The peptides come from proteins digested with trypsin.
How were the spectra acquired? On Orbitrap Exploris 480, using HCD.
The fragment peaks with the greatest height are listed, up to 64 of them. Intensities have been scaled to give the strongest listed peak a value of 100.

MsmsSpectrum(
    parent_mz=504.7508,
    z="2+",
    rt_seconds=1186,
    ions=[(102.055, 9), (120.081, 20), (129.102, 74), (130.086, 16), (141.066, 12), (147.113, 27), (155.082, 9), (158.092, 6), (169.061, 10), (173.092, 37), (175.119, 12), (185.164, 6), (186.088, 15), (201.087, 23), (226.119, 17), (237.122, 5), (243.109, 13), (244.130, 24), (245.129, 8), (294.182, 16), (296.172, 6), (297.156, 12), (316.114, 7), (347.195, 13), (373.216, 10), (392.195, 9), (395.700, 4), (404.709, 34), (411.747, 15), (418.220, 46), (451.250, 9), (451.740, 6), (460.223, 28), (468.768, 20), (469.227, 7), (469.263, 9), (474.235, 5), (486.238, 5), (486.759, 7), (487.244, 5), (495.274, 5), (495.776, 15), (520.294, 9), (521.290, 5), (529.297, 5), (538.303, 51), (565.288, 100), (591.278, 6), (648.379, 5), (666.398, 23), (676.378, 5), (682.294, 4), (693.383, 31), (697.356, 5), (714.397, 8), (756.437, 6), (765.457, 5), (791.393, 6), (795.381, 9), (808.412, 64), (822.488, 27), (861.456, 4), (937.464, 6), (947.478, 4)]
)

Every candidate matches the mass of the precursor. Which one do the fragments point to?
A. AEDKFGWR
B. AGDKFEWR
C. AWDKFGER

A, namely AEDKFGWR.

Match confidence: very strong, 99%
Identified fragments: 175.119: y1; 418.220: y3; 565.288: y4; 693.383: y5; 347.195: y5^2; 808.412: y6; 404.709: y6^2; 469.227: y7^2; 201.087: b2; 316.114: b3; 591.278: b5; 158.092: y1-NH3; 395.700: y6-H2O^2; 460.223: y7-H2O^2; 173.092: a2; 244.130: int(DK); 102.055: imm(E); 120.081: imm(F)
Probably co-isolated: ANGVKPFFK/2 at m/z 504.29, with 147.113: y1; 186.088: b2; 243.109: b3; 294.182: y2; 538.303: y4; 666.398: y5; 714.397: b7; 822.488: y7